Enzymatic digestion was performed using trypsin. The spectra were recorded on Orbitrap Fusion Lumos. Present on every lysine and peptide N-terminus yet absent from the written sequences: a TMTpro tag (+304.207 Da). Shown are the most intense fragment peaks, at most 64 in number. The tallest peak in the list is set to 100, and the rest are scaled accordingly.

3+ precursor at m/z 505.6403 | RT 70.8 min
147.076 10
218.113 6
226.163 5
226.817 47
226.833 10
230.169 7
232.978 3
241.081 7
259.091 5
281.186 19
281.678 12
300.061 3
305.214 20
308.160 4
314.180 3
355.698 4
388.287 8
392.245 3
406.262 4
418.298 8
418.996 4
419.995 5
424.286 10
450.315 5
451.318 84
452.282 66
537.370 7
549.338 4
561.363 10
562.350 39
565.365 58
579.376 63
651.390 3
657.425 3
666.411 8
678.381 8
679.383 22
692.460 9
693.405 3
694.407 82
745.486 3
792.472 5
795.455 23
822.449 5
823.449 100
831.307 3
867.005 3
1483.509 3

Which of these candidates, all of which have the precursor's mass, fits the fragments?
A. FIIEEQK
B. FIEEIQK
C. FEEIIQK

FIEEIQK, candidate B. b and y ions with a match: 5 for A, 8 for B and 6 for C.

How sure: fairly high
What each peak is: 226.163 -> y(1)++, 241.081 -> int(EE-H2O), 259.091 -> int(EE), 281.678 -> y(2)-NH3++, 305.214 -> cleaved tag, 424.286 -> a(1), 451.318 -> y(1), 452.282 -> b(1), 537.370 -> a(2), 561.363 -> y(2)-H2O, 562.350 -> y(2)-NH3, 565.365 -> b(2), 579.376 -> y(2), 666.411 -> a(3), 692.460 -> y(3), 694.407 -> b(3), 795.455 -> a(4), 823.449 -> b(4)